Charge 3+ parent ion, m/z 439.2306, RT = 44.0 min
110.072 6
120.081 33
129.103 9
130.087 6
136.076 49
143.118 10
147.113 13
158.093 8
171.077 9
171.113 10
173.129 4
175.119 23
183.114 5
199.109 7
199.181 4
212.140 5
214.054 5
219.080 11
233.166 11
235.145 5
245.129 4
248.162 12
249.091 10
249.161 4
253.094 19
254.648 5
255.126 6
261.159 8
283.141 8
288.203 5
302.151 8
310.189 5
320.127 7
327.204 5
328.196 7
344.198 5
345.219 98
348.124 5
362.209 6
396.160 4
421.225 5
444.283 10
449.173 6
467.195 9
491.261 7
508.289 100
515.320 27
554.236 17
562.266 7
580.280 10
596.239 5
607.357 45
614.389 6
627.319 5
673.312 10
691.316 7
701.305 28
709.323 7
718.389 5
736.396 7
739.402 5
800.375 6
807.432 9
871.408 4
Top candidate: IFTM[+15.9949]AEVYGIR
How sure: confident, 99%
PTMs: oxidation on M4 | Elemental formula: C60H94N14O17S | Precursor mass error: +4.4 ppm | Share of listed intensity explained: 54% | Cleavages seen: 8 of 10 | Protein: Importin-9 (IPO9, Q96P70) | Position in protein: 196-206 | Measured neutral mass: 1314.670 Da
Ions assigned: 175.119 = y1, 288.203 = y2, 508.289 = y4, 254.648 = y4^2+, 607.357 = y5, 736.396 = y6, 807.432 = y7, 261.159 = b2, 362.209 = b3, 580.280 = b5, 709.323 = b6, 158.093 = y1-17, 328.196 = y3-17, 491.261 = y4-17, 718.389 = y6-18, 344.198 = b3-18, 562.266 = b5-18, 691.316 = b6-18, 233.166 = a2, 143.118 = int(GI-28), 171.113 = int(GI), 219.080 = int(M[+15.9949]A), 249.091 = int(TM[+15.9949]), 320.127 = int(TM[+15.9949]A), 348.124 = int(M[+15.9949]AE), 396.160 = int(FTM[+15.9949]), 449.173 = int(TM[+15.9949]AE), 467.195 = int(FTM[+15.9949]A), 120.081 = Imm-F, 136.076 = Imm-Y

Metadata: The sample was taken from Homo sapiens. The protein sample was treated with trypsin for digestion. The experiment used HCD for fragmentation.